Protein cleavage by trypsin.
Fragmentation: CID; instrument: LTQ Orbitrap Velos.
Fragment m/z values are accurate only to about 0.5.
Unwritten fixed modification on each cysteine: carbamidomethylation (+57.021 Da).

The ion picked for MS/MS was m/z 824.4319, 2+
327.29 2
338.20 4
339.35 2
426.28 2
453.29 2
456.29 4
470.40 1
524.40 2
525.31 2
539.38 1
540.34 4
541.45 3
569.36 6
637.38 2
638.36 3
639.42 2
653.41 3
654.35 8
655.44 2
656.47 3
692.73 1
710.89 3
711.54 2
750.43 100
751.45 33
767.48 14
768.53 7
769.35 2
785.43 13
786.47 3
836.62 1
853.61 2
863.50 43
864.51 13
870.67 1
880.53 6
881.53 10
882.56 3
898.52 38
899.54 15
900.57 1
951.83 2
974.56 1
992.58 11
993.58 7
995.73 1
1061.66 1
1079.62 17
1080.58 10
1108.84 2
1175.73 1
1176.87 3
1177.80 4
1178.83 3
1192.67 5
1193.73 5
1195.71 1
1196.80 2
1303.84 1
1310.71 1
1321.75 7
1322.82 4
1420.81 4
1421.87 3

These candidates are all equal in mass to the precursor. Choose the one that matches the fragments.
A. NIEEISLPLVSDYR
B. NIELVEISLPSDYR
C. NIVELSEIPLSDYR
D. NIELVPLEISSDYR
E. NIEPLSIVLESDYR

The peptide is NIVELSEIPLSDYR (C). How many b and y ions does each candidate match? 11 for A, 16 for B, 23 for C, 13 for D and 12 for E.

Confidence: 0.99
Matched peaks: 327.29 -> b(3) | 338.20 -> y(2) | 453.29 -> y(3) | 456.29 -> b(4) | 569.36 -> b(5) | 638.36 -> b(6)-18 | 653.41 -> y(5) | 656.47 -> b(6) | 710.89 -> y(12)^2 | 750.43 -> y(6) | 751.45 -> y(6) isotope | 767.48 -> b(7)-18 or y(13)^2 | 785.43 -> b(7) | 786.47 -> b(7) isotope | 863.50 -> y(7) | 864.51 -> y(7) isotope | 880.53 -> b(8)-18 | 881.53 -> b(8)-17 | 882.56 -> b(8)-17 isotope | 898.52 -> b(8) | 899.54 -> b(8) isotope | 992.58 -> y(8) | 993.58 -> y(8) isotope | 1079.62 -> y(9) | 1080.58 -> y(9) isotope | 1177.80 -> b(11)-18 | 1178.83 -> b(11)-18 isotope | 1192.67 -> y(10) | 1195.71 -> b(11) | 1310.71 -> b(12) | 1321.75 -> y(11) | 1322.82 -> y(11) isotope | 1420.81 -> y(12) | 1421.87 -> y(12) isotope